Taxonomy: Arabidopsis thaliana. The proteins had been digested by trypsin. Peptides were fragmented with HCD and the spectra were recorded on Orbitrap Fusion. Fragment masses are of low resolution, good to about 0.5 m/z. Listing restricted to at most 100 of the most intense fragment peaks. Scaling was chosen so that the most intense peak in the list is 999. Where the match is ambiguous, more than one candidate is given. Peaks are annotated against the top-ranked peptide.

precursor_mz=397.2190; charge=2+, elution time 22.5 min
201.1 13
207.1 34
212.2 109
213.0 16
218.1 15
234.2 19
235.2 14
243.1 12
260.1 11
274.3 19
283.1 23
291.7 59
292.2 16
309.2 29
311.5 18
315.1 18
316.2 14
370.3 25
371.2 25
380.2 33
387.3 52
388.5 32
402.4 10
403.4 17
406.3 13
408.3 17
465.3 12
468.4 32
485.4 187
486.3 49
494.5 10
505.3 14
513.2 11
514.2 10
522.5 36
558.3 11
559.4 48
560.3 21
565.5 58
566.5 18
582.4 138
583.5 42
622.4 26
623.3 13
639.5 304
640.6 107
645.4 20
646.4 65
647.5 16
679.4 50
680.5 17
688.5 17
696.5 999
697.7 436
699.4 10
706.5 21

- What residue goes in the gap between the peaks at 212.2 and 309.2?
  Difference 97.0, in line with proline (P) (residue mass 97.1).

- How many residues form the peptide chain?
  Number of residues: 8.

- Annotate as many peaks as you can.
  485.4 → y4
582.4 → y5 +P
639.5 → y6 +G
696.5 → y7 +G
212.2 → b3 +PGG
309.2 → b4 +P
370.3 → y3-H2O
468.4 → y4-NH3
565.5 → y5-NH3
622.4 → y6-NH3
679.4 → y7-NH3
486.3 → y4 iso1
566.5 → y5-NH3 iso1
583.5 → y5 iso1
623.3 → y6-NH3 iso1
640.6 → y6 iso1
680.5 → y7-NH3 iso1
697.7 → y7 iso1

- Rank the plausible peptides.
  PGGPPNVR (0.99)